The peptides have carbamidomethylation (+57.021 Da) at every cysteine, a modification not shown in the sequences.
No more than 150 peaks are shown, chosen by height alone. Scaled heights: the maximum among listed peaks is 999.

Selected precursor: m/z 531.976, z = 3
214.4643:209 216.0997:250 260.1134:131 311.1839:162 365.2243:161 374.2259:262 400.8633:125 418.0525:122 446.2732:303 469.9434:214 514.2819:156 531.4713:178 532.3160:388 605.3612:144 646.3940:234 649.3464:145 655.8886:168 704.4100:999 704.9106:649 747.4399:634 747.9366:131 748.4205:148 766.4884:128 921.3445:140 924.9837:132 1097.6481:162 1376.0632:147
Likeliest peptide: VSPGRPPGSIK[+72.0211]ALSR
How sure: 40%
Annotated peaks:
* 704.4100 = y13^2
* 704.9106 = y13^2+i
* 446.2732 = y4
* 646.3940 = y5
* 469.9434 = y13^3
* 655.8886 = y12^2
* 311.1839 = PGR internal
* 1097.6481 = y10
* 748.4205 = b8

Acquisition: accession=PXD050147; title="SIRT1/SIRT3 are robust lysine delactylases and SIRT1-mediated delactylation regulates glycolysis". The sample analysed here came from Homo sapiens. The sample: strain: HepG2; material: cells; health: hepatoblastoma; genotype: SIRT1 knockout; extract: lysine lactylation peptide enrichment (pan anti-Kla). Proteolysis: trypsin. MS instrument: Q Exactive HF | fragmentation: HCD.